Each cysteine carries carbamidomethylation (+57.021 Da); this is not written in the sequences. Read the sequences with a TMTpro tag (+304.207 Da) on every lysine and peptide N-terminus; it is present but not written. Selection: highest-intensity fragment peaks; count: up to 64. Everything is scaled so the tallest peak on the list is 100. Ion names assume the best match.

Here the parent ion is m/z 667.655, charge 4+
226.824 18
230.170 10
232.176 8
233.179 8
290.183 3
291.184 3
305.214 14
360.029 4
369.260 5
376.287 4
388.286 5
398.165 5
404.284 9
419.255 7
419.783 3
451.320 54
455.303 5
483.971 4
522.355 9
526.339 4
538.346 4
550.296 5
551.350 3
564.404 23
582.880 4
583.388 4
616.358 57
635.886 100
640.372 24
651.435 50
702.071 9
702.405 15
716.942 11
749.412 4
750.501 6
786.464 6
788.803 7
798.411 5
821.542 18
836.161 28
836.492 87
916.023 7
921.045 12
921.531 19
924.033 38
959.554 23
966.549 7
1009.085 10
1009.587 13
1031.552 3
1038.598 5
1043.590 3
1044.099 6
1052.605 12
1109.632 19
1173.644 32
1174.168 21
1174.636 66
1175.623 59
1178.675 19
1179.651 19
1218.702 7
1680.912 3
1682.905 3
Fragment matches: intact tag 305.21, b1++ 369.26, int. PGGAD 398.17, b2++ 419.78, y1+ 451.32, b3++ 455.30, b8+++ 483.97, b5++ 526.34, y2+ 564.40, b6++ 582.88, b13+++ 616.36, y3+ 651.44, b16+++ 702.07, b16+++ isotope 702.41, b8-NH3++ 716.94, y4+ 750.50, y5+ 821.54, b13++ 924.03, b14++ 959.55, b15++ 1009.09, b15++ isotope 1009.59, b16-H2O++ 1043.59, b16-NH3++ 1044.10, b16++ 1052.61, y10+ 1218.70
Call: KTAAAIREPGGADAVSLK, confident
Monoisotopic mass: 2666.5901 Da; Intensity explained: 38%; Bonds covered: 11 of 17; From protein: Putative membrane protein with protease subunit (Bd2675, Q6MJU3); Position in protein: 247-264; Organism: Bdellovibrio bacteriovorus; Precursor neutral mass: 2666.591 Da; Residues the ladder does not order: R7-E8, P9-D13

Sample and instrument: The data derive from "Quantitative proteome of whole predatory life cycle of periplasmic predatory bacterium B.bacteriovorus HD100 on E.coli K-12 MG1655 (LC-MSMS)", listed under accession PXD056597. The origin of the sample is Bdellovibrio bacteriovorus HD100. Cell pellets boiled in SDS/DTT, SP3 cleanup, trypsin digestion, TMTpro 18-plex labelling with pooled reference, high-pH reversed-phase prefractionation into 9 pools, nano-LC C18 DDA on Orbitrap with HCD. Sample details: strain: HD100 and K-12 MG1655; material: cell pellet; genotype: wild type; medium: Ca/HEPES buffer. Digestion was done with trypsin. The mass spectrometer was Orbitrap Fusion Lumos.